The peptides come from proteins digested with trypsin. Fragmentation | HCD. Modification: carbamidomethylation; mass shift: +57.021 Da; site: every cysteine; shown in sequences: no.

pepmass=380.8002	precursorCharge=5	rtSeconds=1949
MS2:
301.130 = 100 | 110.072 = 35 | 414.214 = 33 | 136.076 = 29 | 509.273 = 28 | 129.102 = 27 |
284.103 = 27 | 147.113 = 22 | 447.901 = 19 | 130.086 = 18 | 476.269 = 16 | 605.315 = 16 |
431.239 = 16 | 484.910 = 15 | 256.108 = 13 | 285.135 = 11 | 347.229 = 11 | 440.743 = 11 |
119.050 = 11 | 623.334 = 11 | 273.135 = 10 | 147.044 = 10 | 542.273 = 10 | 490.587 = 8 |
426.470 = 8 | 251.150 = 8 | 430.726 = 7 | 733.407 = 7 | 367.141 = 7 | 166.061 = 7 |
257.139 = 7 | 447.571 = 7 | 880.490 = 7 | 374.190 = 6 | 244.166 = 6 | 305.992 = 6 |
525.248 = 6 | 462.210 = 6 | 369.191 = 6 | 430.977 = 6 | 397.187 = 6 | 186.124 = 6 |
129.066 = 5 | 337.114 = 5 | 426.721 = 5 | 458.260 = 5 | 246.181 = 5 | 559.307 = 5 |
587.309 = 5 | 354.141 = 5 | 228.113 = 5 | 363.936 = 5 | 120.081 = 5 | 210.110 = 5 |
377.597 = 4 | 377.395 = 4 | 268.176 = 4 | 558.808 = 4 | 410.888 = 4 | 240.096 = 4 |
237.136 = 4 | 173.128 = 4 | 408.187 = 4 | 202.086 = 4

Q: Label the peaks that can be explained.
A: 147.113 -> y1 +K, 246.181 -> y2 +V, 347.229 -> y3 +T, 476.269 -> y4 +E, 605.315 -> y5 +E, 733.407 -> y6 +K, 440.743 -> y7(2+) +F, 509.273 -> y8(2+) +H, 558.808 -> y9(2+) +V, 410.888 -> y10(3+) +N, 301.130 -> b2 +YH, 414.214 -> b3 +L, 542.273 -> b4 +Q, 129.102 -> y1-H2O, 130.086 -> y1-NH3, 458.260 -> y4-H2O, 587.309 -> y5-H2O, 525.248 -> b4-NH3, 273.135 -> a2, 377.395 -> parent-NH3(5+), 237.136 -> internal VH, 251.150 -> internal HL, 257.139 -> internal HF-CO, 285.135 -> internal HF, 110.072 -> imm. H, 120.081 -> imm. F, 136.076 -> imm. Y, 377.597 -> parent-NH3(5+) isotope, 559.307 -> y9(2+) isotope

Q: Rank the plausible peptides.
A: YHLQQNVHFKEETVK - firm

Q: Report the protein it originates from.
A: Serine/threonine-protein kinase 32A (STK32A, Q8WU08), residues 110 to 124.

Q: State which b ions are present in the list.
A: b2, b3 and b4.

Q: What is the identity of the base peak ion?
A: Ion: b2. m/z: 301.130. Corresponds to the first 2 residues (YH), charge 1+.